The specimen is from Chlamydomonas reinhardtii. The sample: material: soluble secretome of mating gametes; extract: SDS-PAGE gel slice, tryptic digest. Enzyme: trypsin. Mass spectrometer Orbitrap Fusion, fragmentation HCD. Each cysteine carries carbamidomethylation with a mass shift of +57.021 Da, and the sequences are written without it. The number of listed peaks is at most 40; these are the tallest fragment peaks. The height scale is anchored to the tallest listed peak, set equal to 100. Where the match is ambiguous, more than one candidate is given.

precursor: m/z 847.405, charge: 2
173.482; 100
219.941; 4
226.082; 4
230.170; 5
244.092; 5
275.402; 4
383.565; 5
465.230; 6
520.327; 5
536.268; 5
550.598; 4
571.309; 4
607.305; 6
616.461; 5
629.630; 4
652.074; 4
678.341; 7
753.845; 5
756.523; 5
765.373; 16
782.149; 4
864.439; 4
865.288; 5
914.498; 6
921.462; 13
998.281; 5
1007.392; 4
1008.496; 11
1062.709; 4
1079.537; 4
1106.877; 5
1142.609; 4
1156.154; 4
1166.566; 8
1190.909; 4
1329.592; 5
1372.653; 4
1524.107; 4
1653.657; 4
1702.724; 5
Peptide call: AVNENSASGVSAAAGSSSK 99%
Modified residues: none
Formula: C66H112N22O30
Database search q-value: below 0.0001
Protein match: peptide-methionine (S)-S-oxide reductase (CHLRE_10g464850v5, A8I1K5)
Residues: 66-84
Observed mass: 1692.795 Da
Stretches of unproven order: A1-N5, G15-K19
Identified fragments: 765.373 y9 | 921.462 y11 | 1008.496 y12 | 1166.566 y14 | 678.341 y8 | 607.305 y7 | 465.230 y5 | 536.268 y6 | 1079.537 y13 | 864.439 y10